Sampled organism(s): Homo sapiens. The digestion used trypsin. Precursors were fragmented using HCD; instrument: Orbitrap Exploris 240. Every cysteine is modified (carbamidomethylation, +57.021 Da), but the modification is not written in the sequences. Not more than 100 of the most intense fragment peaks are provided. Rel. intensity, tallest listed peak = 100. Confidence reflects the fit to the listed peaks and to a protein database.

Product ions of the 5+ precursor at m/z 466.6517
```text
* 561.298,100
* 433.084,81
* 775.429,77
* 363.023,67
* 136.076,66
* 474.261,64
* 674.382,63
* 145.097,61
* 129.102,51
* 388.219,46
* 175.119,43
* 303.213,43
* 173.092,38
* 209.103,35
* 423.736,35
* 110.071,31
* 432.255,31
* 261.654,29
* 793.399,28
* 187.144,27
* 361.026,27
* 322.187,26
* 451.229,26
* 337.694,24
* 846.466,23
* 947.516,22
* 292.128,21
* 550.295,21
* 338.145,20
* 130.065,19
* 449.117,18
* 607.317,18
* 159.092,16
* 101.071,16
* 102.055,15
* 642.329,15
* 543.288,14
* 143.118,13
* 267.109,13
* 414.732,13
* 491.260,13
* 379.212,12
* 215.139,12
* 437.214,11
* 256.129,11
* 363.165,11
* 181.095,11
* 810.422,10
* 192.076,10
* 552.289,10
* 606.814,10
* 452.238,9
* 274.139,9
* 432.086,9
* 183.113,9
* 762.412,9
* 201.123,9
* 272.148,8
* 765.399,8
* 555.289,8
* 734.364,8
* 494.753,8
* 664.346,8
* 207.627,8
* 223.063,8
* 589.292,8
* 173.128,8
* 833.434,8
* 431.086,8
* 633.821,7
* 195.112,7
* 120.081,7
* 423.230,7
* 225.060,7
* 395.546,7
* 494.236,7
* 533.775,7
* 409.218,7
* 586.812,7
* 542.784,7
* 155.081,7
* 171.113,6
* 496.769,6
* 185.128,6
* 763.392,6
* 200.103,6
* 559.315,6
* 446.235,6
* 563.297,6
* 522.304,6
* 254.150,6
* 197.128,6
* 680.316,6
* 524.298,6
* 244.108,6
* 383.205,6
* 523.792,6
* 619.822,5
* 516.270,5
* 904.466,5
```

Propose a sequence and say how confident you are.
LAHEVGWKYQAVTATLEEKR
Certainty: firm
Lower-ranked matches: none

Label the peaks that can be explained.
imm Q (101.071), imm E (102.055), imm H (110.071), imm Y (136.076), internal-AV-CO (143.118), internal-TA-CO (145.097), internal-TA-H2O (155.081), imm W (159.092), internal-AV (171.113), internal-TA (173.092), internal-VT-CO (173.128), y1 (175.119), internal-VT-H2O (183.113), b2 (185.128), internal-TL-CO (187.144), internal-TL-H2O (197.128), internal-QA (200.103), internal-VT (201.123), y3-H2O 2+ (207.627), internal-AH (209.103), internal-TL (215.139), internal-GW (244.108), internal-TAT-H2O (256.129), internal-HE (267.109), y4-H2O 2+ (272.148), internal-TAT (274.139), internal-YQ (292.128), y2 (303.213), b3 (322.187), y5 2+ (337.694), internal-AHE (338.145), internal-YQA (363.165), y6-H2O 2+ (379.212), y6 2+ (388.219), y7-H2O 2+ (414.732), y7 2+ (423.736), y3 (432.255), internal-AHEV (437.214), b4 (451.229), y8 2+ (474.261), internal-KYQA (491.260), a5 (522.304), y9 2+ (523.792), y9 2+ M+1 (524.298), b9-H2O 2+ (533.775), b9 2+ (542.784), y4-H2O (543.288), b5 (550.295), y10 2+ (559.315), y4 (561.298), b10 2+ (606.814), b6 (607.317), b11-NH3 2+ (633.821), b11 2+ (642.329), y5 (674.382), a7 (765.399), y6 (775.429), b7 (793.399), y7 (846.466), b8-NH3 (904.466), y8 (947.516)

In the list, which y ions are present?
y1, y2, y3, y4, y5, y6, y7, y8, y9 and y10.

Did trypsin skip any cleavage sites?
The number of missed sites is 2: after K8 and K19.

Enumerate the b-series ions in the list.
b2, b3, b4, b5, b6, b7, b9, b10 and b11.